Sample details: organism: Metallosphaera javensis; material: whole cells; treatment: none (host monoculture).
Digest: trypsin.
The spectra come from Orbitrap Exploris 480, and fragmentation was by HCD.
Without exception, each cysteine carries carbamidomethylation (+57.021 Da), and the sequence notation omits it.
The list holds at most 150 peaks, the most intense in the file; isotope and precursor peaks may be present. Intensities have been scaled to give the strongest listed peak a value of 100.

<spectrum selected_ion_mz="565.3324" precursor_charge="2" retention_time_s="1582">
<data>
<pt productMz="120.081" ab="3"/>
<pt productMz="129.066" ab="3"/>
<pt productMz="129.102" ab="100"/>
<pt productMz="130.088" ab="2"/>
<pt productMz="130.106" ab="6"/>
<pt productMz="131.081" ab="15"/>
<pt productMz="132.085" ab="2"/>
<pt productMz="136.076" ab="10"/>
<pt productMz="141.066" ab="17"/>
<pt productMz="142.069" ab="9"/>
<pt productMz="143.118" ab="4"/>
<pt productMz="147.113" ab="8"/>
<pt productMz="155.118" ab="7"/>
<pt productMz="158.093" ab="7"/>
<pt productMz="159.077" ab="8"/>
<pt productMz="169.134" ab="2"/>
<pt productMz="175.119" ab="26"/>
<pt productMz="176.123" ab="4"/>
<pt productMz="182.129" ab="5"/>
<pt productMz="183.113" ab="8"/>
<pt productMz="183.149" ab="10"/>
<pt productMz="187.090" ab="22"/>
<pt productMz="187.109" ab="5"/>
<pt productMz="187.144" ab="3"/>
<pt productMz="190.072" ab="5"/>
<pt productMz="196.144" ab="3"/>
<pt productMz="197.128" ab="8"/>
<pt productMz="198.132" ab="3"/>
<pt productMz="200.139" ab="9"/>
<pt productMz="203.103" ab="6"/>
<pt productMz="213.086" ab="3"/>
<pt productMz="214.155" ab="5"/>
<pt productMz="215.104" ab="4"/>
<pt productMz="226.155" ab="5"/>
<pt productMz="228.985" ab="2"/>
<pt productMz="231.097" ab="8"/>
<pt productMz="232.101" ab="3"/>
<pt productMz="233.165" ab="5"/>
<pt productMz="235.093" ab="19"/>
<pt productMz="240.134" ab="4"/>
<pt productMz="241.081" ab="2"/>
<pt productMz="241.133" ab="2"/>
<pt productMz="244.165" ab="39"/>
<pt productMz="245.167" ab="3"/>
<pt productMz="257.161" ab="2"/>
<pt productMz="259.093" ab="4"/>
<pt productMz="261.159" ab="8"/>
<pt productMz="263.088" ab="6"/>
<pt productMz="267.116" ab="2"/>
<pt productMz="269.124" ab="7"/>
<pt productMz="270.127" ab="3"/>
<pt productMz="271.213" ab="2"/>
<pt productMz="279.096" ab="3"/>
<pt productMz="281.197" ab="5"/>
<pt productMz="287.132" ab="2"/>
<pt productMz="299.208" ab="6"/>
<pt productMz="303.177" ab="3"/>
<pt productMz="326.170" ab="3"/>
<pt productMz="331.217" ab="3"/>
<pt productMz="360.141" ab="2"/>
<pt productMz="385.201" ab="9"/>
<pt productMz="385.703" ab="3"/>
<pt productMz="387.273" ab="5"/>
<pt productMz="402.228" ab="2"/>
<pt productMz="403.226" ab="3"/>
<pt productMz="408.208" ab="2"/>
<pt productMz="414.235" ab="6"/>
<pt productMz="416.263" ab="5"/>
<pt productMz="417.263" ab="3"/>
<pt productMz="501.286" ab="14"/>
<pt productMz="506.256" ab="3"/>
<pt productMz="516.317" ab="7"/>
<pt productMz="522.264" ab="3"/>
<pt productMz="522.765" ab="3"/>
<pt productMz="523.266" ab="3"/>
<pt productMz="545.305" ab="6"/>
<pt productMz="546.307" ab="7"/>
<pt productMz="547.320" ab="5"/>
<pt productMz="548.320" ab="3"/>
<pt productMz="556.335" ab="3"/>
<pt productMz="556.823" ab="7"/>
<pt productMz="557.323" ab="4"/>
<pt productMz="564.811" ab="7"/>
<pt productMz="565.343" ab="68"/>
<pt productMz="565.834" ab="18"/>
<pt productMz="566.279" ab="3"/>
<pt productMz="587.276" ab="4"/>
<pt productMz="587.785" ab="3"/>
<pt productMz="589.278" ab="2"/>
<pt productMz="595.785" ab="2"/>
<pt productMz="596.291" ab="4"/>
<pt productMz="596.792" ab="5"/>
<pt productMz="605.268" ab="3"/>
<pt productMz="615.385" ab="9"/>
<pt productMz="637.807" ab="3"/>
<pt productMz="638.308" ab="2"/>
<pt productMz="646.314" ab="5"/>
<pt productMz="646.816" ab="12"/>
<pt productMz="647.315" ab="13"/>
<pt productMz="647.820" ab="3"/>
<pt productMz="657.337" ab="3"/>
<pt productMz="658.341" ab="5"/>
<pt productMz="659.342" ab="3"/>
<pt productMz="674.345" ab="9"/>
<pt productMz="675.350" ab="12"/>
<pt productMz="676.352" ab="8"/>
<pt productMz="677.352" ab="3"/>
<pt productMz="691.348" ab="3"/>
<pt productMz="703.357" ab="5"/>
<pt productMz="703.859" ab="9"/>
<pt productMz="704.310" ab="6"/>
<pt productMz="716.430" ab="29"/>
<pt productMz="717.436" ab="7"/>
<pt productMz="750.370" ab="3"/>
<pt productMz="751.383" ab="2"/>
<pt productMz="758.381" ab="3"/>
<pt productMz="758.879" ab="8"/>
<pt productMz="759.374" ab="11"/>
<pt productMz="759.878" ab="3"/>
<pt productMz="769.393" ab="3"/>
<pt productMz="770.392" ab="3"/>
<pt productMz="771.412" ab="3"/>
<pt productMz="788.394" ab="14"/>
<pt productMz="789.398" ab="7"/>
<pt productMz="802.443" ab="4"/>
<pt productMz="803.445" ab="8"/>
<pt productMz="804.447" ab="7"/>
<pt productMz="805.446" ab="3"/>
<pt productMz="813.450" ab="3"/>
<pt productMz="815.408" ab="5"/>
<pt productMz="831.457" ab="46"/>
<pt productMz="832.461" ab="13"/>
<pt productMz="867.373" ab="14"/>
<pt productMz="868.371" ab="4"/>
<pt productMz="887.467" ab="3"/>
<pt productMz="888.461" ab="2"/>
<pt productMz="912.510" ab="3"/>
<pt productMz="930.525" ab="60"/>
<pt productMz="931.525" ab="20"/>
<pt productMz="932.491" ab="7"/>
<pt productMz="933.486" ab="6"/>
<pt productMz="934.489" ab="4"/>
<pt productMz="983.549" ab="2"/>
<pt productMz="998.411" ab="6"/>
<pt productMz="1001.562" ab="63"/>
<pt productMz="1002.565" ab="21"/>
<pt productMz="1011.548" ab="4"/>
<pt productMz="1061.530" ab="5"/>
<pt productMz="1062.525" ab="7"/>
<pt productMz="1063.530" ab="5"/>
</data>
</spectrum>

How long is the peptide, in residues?
It has 10 residues.

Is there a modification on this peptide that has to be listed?
Modifications to report: none.

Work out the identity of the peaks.
y1 +R at 175.119 | y3 +IV at 387.273 | y4 +E at 516.317 | y5 +V at 615.385 | y6 +T at 716.430 | y7 +D at 831.457 | y8 +V at 930.525 | y9 +A at 1001.562 | y9(2+) at 501.286 | b2 +KA at 200.139 | b3 +V at 299.208 | b4 +D at 414.235 | y1-NH3 at 158.093 | y2-NH3 at 257.161 | y7-H2O at 813.450 | y8-H2O at 912.510 | y9-H2O at 983.549 | b2-H2O at 182.129 | b2-NH3 at 183.113 | b3-H2O at 281.197 | a3 at 271.213 | precursor-NH3(2+) at 556.823 | y1 isotope at 176.123 | precursor-NH3(2+) isotope at 557.323 | y6 isotope at 717.436 | y7 isotope at 832.461 | y8 isotope at 931.525 | y9 isotope at 1002.565

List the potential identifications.
KAVDTVEIVR (confidence 0.99)

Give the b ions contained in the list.
b2, b3 and b4.

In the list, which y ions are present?
y1, y3, y4, y5, y6, y7, y8 and y9.

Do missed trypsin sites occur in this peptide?
1 found, after K1.

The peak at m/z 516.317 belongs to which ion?
m/z 516.317 = y4; the last 4 residues (EIVR), charge 1+.